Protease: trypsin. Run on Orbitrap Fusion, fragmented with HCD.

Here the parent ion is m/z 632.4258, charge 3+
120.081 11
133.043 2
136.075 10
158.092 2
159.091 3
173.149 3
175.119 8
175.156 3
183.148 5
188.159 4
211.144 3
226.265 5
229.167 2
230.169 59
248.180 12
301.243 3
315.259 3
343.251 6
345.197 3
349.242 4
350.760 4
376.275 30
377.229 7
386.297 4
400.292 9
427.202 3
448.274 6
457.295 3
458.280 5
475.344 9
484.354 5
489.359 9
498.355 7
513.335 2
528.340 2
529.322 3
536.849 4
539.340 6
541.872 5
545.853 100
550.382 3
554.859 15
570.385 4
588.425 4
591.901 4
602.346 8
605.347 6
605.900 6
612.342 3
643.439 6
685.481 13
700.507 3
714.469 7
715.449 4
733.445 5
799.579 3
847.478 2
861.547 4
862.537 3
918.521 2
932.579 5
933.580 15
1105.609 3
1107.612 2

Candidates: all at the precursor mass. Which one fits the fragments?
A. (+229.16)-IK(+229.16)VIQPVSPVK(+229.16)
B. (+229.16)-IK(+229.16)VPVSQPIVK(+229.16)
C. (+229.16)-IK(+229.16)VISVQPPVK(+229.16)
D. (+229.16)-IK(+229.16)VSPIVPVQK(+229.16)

Candidate B: (+229.16)-IK(+229.16)VPVSQPIVK(+229.16). Matching the b and y ions to the spectrum gives 7 for A, 12 for B, 7 for C and 6 for D.

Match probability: 99%
Annotation: 230.17 [tag ion], 376.28 [y1], 685.48 [y4], 475.34 [y2], 400.29 [b3(2+)], 498.36 [b5(2+)], 605.90 [b7(2+)], 343.25 [b1], 541.87 [b6(2+)], 350.76 [b2(2+)], 588.43 [y3], 700.51 [b2], 315.26 [a1], 799.58 [b3]